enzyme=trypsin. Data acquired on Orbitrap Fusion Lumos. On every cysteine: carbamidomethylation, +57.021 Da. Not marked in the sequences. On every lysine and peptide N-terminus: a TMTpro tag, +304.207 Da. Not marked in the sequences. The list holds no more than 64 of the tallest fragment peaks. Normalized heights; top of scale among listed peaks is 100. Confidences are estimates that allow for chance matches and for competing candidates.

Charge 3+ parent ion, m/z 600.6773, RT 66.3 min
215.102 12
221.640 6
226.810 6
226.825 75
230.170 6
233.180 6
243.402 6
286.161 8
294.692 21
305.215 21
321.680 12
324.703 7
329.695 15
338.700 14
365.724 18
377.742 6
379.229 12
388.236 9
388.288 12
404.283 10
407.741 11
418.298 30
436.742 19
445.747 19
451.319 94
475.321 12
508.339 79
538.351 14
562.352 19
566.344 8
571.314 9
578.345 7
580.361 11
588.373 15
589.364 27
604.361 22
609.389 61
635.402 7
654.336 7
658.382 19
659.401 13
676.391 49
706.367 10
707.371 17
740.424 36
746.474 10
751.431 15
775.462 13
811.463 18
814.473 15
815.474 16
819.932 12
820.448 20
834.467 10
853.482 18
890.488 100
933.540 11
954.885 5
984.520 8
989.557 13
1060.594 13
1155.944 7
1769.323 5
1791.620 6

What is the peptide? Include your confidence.
LGNSVDVAMTGK (99%)

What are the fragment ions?
451.319 = y1, 508.339 = y2, 609.389 = y3, 740.424 = y4, 811.463 = y5, 418.298 = b1, 475.321 = b2, 589.364 = b3, 676.391 = b4, 775.462 = b5, 890.488 = b6, 989.557 = b7, 1060.594 = b8, 658.382 = b4-H2O, 215.102 = int(VD), 305.215 = tag ion

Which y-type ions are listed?
y1, y2, y3, y4 and y5.

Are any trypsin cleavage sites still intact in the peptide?
The peptide contains none.

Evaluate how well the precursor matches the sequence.
Expected m/z 600.6775; deviation -0.4 ppm.

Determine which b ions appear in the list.
b1, b2, b3, b4, b5, b6, b7 and b8.